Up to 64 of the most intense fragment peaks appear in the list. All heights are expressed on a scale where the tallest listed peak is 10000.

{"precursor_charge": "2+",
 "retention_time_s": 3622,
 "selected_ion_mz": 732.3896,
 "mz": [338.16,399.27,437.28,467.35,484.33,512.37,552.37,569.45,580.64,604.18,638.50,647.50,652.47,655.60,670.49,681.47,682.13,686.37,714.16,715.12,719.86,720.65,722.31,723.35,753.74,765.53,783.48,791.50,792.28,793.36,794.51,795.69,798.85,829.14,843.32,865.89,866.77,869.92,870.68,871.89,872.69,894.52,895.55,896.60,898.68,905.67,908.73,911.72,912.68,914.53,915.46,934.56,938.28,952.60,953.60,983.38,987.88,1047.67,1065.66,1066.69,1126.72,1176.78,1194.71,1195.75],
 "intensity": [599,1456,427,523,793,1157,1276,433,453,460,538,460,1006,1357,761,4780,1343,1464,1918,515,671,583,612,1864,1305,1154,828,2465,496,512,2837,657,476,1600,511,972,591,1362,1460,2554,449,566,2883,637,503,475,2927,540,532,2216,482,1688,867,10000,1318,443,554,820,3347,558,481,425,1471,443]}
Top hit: IGVELGTLEDVYR
Reliability: very high
Calculated mass: 1462.7668 Da; Matched intensity: 57%; Bond coverage: 10 of 12; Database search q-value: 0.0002; Observed mass: 1462.765 Da; Order not shown by the fragments: I1-G2, Y12-R13
Assigned peaks:
- 952.60: y8+
- 681.47: y5+
- 1065.66: y9+
- 895.55: y7+
- 794.51: y6+
- 723.35: precursor-H2O++
- 934.56: y8-H2O+
- 1194.71: y10+
- 399.27: b4+
- 953.60: y8+ isotope
- 552.37: y4+
- 512.37: b5+
- 765.53: b8-H2O+
- 652.47: b7-H2O+
- 783.48: b8+
- 1047.67: y9-H2O+
- 484.33: a5+
- 670.49: b7+
- 795.69: y6+ isotope
- 896.60: y7+ isotope
- 338.16: y2+
- 894.52: b9-H2O+
- 1066.69: y9+ isotope
- 1126.72: b11+
- 647.50: y11++
- 1195.75: y10+ isotope
- 569.45: b6+
- 437.28: y3+
- 1176.78: y10-H2O+

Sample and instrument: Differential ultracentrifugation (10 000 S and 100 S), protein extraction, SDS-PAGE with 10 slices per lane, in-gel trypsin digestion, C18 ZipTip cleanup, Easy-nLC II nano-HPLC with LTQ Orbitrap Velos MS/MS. Sample details: run type: fraction series; organism: Methanosaeta and Candidatus Velamenicoccus archaeovorus (enrichment culture); material: cells; medium: methanogenic medium with limonene as carbon source; extract: 10 000 S pellet (10kS cells); fraction: gel slice 04. The digesting enzyme was trypsin. Spectra were acquired by CID fragmentation; the instrument was LTQ Orbitrap Velos. Fragment tolerance: 0.5 m/z.